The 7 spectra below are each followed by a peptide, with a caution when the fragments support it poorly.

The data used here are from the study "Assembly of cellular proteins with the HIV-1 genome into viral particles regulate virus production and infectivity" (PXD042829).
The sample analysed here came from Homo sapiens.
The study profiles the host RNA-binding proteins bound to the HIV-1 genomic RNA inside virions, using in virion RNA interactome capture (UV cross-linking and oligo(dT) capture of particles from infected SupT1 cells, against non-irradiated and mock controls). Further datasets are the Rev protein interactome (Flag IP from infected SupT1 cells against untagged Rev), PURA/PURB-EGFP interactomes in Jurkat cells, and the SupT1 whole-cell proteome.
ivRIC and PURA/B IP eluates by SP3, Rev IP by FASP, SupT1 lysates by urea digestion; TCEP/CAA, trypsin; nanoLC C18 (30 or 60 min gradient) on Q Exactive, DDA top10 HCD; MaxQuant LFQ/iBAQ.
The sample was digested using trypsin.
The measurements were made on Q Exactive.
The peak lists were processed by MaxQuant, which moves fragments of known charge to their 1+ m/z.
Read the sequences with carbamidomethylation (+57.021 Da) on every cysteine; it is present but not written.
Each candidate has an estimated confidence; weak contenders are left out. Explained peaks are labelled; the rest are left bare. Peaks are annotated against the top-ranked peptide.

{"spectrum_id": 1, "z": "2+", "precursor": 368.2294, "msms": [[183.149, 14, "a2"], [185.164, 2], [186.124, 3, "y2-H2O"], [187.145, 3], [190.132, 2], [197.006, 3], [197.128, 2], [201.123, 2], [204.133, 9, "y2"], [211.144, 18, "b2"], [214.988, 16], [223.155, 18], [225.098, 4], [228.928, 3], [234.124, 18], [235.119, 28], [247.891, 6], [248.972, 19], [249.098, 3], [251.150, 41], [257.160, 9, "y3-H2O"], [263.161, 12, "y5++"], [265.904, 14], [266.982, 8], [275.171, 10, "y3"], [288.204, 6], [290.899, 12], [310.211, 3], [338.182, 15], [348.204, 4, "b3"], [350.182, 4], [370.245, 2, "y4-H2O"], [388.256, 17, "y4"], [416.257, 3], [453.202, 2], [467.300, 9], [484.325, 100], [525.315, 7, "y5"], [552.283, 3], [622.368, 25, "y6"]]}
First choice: IPHLAGK (0.99)
Share of listed intensity explained: 27% | From protein: Stromal interaction molecule 1 (STIM1, Q13586) | Precursor neutral mass: 734.444 Da

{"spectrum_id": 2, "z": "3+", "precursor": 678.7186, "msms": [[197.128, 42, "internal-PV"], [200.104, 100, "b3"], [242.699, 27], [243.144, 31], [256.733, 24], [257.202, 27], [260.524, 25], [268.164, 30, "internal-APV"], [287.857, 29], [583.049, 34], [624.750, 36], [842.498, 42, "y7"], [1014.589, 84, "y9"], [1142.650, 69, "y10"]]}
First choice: AGAAPVAPEKQATELALLQR (0.60); or none of these (0.40)
Precursor neutral mass: 2033.134 Da

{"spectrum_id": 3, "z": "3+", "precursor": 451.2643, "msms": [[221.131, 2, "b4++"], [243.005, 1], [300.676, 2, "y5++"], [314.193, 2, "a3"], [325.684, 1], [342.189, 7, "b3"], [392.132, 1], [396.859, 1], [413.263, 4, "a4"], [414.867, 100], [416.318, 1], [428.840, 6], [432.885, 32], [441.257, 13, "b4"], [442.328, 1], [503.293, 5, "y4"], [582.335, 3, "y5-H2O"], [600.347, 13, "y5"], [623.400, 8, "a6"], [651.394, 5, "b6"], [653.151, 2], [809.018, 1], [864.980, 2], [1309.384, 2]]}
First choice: RNAVPITPTLNR (0.90)
Share of listed intensity explained: 30% | From protein: Alpha-S2-casein (CSN1S2, P02663) | Precursor neutral mass: 1350.771 Da

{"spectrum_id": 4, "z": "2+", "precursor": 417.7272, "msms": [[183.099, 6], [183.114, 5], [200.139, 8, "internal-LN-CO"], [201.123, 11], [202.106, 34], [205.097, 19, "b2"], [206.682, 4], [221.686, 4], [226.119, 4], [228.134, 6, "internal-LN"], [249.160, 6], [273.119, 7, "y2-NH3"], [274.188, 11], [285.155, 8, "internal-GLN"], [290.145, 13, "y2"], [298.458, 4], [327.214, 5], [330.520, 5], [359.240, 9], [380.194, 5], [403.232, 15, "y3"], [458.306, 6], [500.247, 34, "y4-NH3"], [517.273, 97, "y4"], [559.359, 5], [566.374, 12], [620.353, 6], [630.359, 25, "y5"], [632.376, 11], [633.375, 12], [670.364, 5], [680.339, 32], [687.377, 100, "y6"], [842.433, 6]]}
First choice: FGLNIDR (0.99)
Share of listed intensity explained: 61% | From protein: NADH dehydrogenase [ubiquinone] iron-sulfur protein 5 (NDUFS5, O43920) | Precursor neutral mass: 833.440 Da

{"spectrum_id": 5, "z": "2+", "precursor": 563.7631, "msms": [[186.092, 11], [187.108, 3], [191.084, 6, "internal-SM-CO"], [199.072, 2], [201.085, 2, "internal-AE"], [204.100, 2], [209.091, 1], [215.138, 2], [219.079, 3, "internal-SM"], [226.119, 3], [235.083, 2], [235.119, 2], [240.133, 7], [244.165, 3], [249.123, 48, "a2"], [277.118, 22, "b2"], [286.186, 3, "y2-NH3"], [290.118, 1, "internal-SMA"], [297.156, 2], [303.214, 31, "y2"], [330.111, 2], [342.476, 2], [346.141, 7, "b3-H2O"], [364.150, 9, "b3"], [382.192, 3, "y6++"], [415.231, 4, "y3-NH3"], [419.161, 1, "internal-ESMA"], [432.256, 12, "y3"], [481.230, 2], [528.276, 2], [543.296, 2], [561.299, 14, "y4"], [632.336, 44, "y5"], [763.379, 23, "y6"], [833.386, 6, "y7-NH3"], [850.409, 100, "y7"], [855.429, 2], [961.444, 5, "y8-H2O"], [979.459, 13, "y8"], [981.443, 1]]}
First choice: FESMAEEKR (0.99)
Share of listed intensity explained: 87% | From protein: Hematopoietic lineage cell-specific protein (HCLS1, P14317) | Precursor neutral mass: 1125.512 Da

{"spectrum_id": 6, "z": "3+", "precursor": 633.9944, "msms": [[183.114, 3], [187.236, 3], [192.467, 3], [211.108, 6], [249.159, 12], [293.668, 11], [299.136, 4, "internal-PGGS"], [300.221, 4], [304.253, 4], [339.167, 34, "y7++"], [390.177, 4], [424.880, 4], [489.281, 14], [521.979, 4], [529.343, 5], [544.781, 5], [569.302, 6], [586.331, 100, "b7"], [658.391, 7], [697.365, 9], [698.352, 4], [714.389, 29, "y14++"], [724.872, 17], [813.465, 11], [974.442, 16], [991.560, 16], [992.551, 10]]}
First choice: AGSSGLLRNRGPGGSAEASR (0.60); or none of these (0.40)
Precursor neutral mass: 1898.961 Da

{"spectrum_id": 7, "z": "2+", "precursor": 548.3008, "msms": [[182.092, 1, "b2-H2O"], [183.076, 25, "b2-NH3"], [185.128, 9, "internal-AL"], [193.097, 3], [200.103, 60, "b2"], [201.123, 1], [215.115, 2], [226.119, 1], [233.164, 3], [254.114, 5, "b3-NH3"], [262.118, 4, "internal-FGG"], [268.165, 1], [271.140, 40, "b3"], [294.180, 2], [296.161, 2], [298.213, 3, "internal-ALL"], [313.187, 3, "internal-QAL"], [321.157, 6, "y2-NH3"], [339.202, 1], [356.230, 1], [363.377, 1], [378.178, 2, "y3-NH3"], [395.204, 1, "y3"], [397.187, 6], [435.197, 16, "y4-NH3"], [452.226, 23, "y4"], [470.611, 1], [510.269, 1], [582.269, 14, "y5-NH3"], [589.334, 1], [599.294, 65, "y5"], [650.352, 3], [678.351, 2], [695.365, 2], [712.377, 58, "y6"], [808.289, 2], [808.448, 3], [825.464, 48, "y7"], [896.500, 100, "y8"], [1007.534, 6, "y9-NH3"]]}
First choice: AQALLFGGYR (0.99)
Share of listed intensity explained: 92% | From protein: DENN domain-containing protein 1C (DENND1C, Q8IV53) | Precursor neutral mass: 1094.587 Da